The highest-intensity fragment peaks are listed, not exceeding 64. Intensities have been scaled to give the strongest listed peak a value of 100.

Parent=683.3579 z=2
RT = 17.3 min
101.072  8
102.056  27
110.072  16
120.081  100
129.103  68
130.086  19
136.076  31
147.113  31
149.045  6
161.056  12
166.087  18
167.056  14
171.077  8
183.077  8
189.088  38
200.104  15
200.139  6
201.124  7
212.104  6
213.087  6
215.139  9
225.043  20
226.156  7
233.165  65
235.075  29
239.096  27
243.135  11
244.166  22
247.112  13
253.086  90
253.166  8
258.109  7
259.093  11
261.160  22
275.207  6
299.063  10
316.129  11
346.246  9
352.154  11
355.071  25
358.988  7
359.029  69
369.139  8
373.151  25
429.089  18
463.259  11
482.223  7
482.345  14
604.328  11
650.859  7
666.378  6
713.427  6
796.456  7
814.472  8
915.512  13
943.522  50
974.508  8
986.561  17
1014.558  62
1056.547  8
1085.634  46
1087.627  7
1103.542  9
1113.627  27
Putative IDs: {"IRLVSSGTEAVM[+15.9949]S": "high"}
Modified residues: oxidation on M12
Monoisotopic mass: 1364.6970 Da
Cleavages seen: 6 of 12
Neutral mass: 1364.701 Da
Fragment ions: 253.086 is y2, 1014.558 is b10, 943.522 is b9, 1085.634 is a11, 189.088 is y2-CH4SO, 235.075 is y2-H2O, 102.056 is immonium E, 1113.627 is b11, 986.561 is a10, 482.345 is b4, 352.154 is y3, 463.259 is b9-H2O(2+), 253.166 is b2-NH3, 814.472 is b8, 713.427 is b7

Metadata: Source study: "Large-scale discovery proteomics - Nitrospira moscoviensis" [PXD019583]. Species sampled: Nitrospira moscoviensis. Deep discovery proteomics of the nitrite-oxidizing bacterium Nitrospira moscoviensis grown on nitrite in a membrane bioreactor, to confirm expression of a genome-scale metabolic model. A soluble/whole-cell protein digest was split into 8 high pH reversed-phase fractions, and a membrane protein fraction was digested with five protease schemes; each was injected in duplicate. Conditions of this sample: strain: M-1; genome: NZ_CP011801.1; material: cells; medium: NOB mineral salts medium with nitrite; setting: membrane bioreactor, steady state; extract: membrane protein fraction (DDM solubilised). Digestion: trypsin. Data acquired on Q Exactive.